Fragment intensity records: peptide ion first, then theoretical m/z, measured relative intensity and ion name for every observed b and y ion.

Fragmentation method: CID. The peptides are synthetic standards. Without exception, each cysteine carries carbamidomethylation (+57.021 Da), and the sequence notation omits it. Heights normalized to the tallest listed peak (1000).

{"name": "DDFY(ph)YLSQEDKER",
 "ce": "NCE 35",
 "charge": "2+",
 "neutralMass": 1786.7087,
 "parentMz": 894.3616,
 "peak_list": [[304.162,50,"y2"],[378.130,90,"b3"],[432.257,440,"y3"],[502.754,30,"y8^2+"],[547.283,180,"y4"],[584.286,90,"y9^2+"],[621.159,340,"b4"],[676.326,410,"y5"],[705.800,220,"y10^2+"],[742.784,40,"b11^2+"],[779.335,1000,"y11^2+"],[784.223,250,"b5"],[804.385,340,"y6"],[807.306,30,"b12^2+"],[836.848,500,"y12^2+"],[897.307,30,"b6"],[984.339,120,"b7"],[1004.501,510,"y8"],[1112.397,30,"b8"],[1167.564,570,"y9"],[1241.440,90,"b9"],[1356.467,50,"b10"],[1410.594,70,"y10"],[1484.562,40,"b11"],[1613.604,70,"b12"]]}

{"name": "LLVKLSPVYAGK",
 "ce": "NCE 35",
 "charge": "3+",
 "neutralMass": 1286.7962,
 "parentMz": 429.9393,
 "peak_list": [[204.134,20,"y2"],[219.621,20,"y4^2+"],[227.175,110,"b2"],[275.171,30,"y3"],[317.682,110,"y6^2+"],[327.731,20,"b6^2+"],[361.198,10,"y7^2+"],[376.257,180,"b7^2+"],[417.740,10,"y8^2+"],[438.235,180,"y4"],[481.787,30,"y9^2+"],[507.323,20,"b9^2+"],[531.321,1000,"y10^2+"],[537.303,30,"y5"],[587.863,160,"y11^2+"],[634.356,30,"y6"],[654.455,50,"b6"],[834.472,20,"y8"],[850.576,30,"b8"]]}

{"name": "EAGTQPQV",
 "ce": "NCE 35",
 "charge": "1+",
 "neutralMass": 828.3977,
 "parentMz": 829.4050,
 "peak_list": [[343.198,1000,"y3"],[359.156,10,"b4"],[471.256,50,"y4"],[487.215,270,"b5"],[584.267,10,"b6"],[629.325,60,"y6"],[712.326,110,"b7"]]}

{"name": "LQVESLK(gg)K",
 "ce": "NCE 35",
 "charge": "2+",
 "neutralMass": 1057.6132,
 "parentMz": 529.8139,
 "peak_list": [[242.150,420,"b2"],[341.218,110,"b3"],[389.251,80,"y2"],[409.243,30,"y6^2+"],[456.761,20,"b7^2+"],[470.261,70,"b4"],[473.272,190,"y7^2+"],[502.335,140,"y3"],[557.293,20,"b5"],[589.367,210,"y4"],[670.377,30,"b6"],[718.409,400,"y5"],[817.478,1000,"y6"],[912.515,80,"b7"],[945.536,20,"y7"]]}

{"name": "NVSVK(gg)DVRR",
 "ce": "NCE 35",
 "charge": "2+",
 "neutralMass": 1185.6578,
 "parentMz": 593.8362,
 "peak_list": [[175.119,320,"y1"],[214.119,280,"b2"],[273.161,30,"y4^2+"],[301.151,100,"b3"],[321.682,20,"b5^2+"],[331.220,30,"y2"],[394.230,80,"y5^2+"],[400.219,50,"b4"],[428.730,270,"b7^2+"],[430.288,1000,"y3"],[443.764,270,"y6^2+"],[487.281,910,"y7^2+"],[506.780,100,"b8^2+"],[536.815,920,"y8^2+"],[545.315,460,"y4"],[642.357,70,"b5"],[757.384,460,"b6"],[787.453,60,"y5"],[856.452,70,"b7"],[886.522,40,"y6"],[973.554,120,"y7"],[1012.553,710,"b8"]]}

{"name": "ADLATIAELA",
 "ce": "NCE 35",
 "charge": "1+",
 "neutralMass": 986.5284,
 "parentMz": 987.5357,
 "peak_list": [[472.240,20,"b5"],[516.303,20,"y5"],[585.324,90,"b6"],[656.361,50,"b7"],[785.404,350,"b8"],[801.472,20,"y8"],[898.488,1000,"b9"]]}

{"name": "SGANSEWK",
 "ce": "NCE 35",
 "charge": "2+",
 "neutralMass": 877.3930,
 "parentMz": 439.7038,
 "peak_list": [[145.061,299,"b2"],[147.113,169,"y1"],[216.098,312,"b3"],[275.137,13,"y4^2+"],[330.141,234,"b4"],[332.158,26,"y5^2+"],[333.192,805,"y2"],[367.677,260,"y6^2+"],[396.188,143,"y7^2+"],[417.173,221,"b5"],[462.235,221,"y3"],[546.215,169,"b6"],[549.267,662,"y4"],[663.310,1000,"y5"],[732.295,169,"b7"],[734.347,766,"y6"],[791.368,169,"y7"]]}

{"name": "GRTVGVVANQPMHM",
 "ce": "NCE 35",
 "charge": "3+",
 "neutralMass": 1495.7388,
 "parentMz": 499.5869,
 "peak_list": [[150.058,20,"y1"],[258.109,120,"y4^2+"],[285.672,70,"b6^2+"],[287.117,100,"y2"],[315.178,20,"b3"],[322.138,30,"y5^2+"],[335.206,390,"b7^2+"],[370.724,1000,"b8^2+"],[379.160,210,"y6^2+"],[414.246,300,"b4"],[418.158,70,"y3"],[427.746,230,"b9^2+"],[464.212,250,"y8^2+"],[471.267,480,"b5"],[491.775,300,"b10^2+"],[513.747,10,"y9^2+"],[515.211,960,"y4"],[540.301,60,"b11^2+"],[542.257,20,"y10^2+"],[570.336,460,"b6"],[591.792,50,"y11^2+"],[605.822,130,"b12^2+"],[642.315,60,"y12^2+"],[643.269,160,"y5"],[669.404,440,"b7"],[674.351,190,"b13^2+"],[720.366,50,"y13^2+"],[740.441,250,"b8"],[757.312,450,"y6"],[828.349,170,"y7"],[854.484,20,"b9"],[927.418,20,"y8"],[982.543,40,"b10"]]}

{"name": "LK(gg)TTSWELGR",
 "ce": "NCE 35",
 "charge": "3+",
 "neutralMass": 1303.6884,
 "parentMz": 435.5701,
 "peak_list": [[173.116,10,"y3^2+"],[175.119,40,"y1"],[229.142,70,"b3^2+"],[232.140,430,"y2"],[237.637,70,"y4^2+"],[323.182,90,"b5^2+"],[330.677,790,"y5^2+"],[345.224,860,"y3"],[356.229,110,"b2"],[374.193,50,"y6^2+"],[416.222,1000,"b6^2+"],[424.717,70,"y7^2+"],[457.277,40,"b3"],[474.267,730,"y4"],[475.241,280,"y8^2+"],[480.743,800,"b7^2+"],[537.285,300,"b8^2+"],[558.325,50,"b4"],[596.309,50,"y9^2+"],[645.357,440,"b5"],[660.346,140,"y5"],[831.436,120,"b6"],[960.479,50,"b7"]]}

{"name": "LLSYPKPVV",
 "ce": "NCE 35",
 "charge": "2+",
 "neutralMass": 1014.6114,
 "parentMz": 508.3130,
 "peak_list": [[227.175,280,"b2"],[270.181,20,"y5^2+"],[314.207,90,"y3"],[395.229,40,"y7^2+"],[400.239,20,"b7^2+"],[442.302,40,"y4"],[449.773,240,"b8^2+"],[451.771,30,"y8^2+"],[477.271,120,"b4"],[539.355,480,"y5"],[574.324,10,"b5"],[702.419,140,"y6"],[789.451,1000,"y7"],[799.471,20,"b7"],[898.540,280,"b8"],[902.535,20,"y8"]]}

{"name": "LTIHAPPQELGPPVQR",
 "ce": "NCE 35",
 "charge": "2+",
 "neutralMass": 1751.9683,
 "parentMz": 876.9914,
 "peak_list": [[465.282,50,"b4"],[494.267,20,"b9^2+"],[499.299,10,"y4"],[536.319,270,"b5"],[560.809,20,"y10^2+"],[596.352,60,"y5"],[609.336,140,"y11^2+"],[627.846,10,"b12^2+"],[633.372,30,"b6"],[644.854,20,"y12^2+"],[653.373,60,"y6"],[713.383,140,"y13^2+"],[730.425,40,"b7"],[766.457,40,"y7"],[769.926,90,"y14^2+"],[789.936,10,"b15^2+"],[820.449,60,"y15^2+"],[858.483,300,"b8"],[895.500,20,"y8"],[987.526,30,"b9"],[1023.558,10,"y9"],[1100.610,50,"b10"],[1120.611,40,"y10"],[1157.631,30,"b11"],[1217.664,1000,"y11"],[1288.701,180,"y12"],[1450.805,10,"b14"],[1578.864,20,"b15"]]}

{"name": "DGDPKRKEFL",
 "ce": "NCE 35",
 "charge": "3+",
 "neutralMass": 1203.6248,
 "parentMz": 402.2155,
 "peak_list": [[132.102,30,"y1"],[173.056,100,"b2"],[279.170,20,"y2"],[288.083,150,"b3"],[346.708,30,"y5^2+"],[385.135,20,"b4"],[459.282,1000,"y7^2+"],[463.738,20,"b8^2+"],[516.795,130,"y8^2+"],[536.308,80,"y4"],[537.272,170,"b9^2+"],[545.306,220,"y9^2+"]]}

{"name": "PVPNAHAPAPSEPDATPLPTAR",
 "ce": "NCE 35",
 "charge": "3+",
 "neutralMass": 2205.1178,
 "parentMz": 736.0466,
 "peak_list": [[327.700,30,"y6^2+"],[378.224,10,"y7^2+"],[444.257,70,"y4"],[520.270,350,"b11^2+"],[557.341,20,"y5"],[584.791,130,"b12^2+"],[616.320,50,"b6"],[633.317,30,"b13^2+"],[654.393,490,"y6"],[676.346,210,"y13^2+"],[687.357,110,"b7"],[690.831,40,"b14^2+"],[711.865,20,"y14^2+"],[726.349,80,"b15^2+"],[755.441,120,"y7"],[760.391,110,"y15^2+"],[776.873,280,"b16^2+"],[784.410,10,"b8"],[795.910,90,"y16^2+"],[826.478,90,"y8"],[855.447,110,"b9"],[864.439,20,"y17^2+"],[881.942,50,"b18^2+"],[899.958,10,"y18^2+"],[941.505,40,"y9"],[956.979,10,"y19^2+"],[1005.506,1000,"y20^2+"],[1016.510,20,"b21^2+"],[1038.558,240,"y10"],[1039.532,160,"b11"],[1168.575,180,"b12"],[1519.775,10,"y15"]]}

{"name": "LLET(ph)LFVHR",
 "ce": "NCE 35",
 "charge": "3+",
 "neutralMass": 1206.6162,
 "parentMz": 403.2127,
 "peak_list": [[156.593,10,"y2^2+"],[175.119,50,"y1"],[206.127,30,"y3^2+"],[227.175,360,"b2"],[279.661,70,"y4^2+"],[312.178,90,"y2"],[336.203,130,"y5^2+"],[356.218,30,"b3"],[411.246,90,"y3"],[426.710,40,"y6^2+"],[491.231,1000,"y7^2+"],[517.260,10,"b8^2+"],[537.232,10,"b4"],[547.773,470,"y8^2+"],[558.315,40,"y4"],[650.316,20,"b5"],[671.399,20,"y5"]]}